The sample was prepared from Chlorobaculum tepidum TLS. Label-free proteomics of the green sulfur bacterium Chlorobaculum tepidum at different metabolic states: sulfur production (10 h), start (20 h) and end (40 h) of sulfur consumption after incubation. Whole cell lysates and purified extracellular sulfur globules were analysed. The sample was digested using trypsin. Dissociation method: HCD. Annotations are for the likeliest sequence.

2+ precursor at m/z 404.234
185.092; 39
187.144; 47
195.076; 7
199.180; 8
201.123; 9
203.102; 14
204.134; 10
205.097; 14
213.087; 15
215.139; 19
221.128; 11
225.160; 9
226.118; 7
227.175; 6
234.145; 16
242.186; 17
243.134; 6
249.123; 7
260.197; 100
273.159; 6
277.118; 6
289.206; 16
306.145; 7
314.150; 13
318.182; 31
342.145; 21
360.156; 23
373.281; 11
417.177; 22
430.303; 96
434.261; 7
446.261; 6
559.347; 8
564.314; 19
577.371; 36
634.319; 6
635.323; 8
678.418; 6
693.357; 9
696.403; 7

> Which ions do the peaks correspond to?
y2: 260.197
y3: 373.281
y4: 430.303
y5: 577.371
y6: 678.418
y2-H2O: 242.186
b2-H2O: 213.087
b3-H2O: 360.156
b4-H2O: 417.177
a2: 203.102
II-CO internal: 199.180
FG internal: 205.097
TF-CO internal: 221.128
II internal: 227.175
TF internal: 249.123
TFG internal: 306.145
FGI internal: 318.182

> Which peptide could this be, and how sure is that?
ETFGIIK
Reliability: confident, 99%
Other possibilities: -

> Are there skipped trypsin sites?
None.

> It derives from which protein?
Penicillin-binding protein 2 (mrdA, Q8KEW6), residues 494 to 500.

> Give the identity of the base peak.
m/z 260.197 is due to y2, that is, the last 2 residues (IK), charge 1+.

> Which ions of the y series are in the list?
y2, y3, y4, y5 and y6.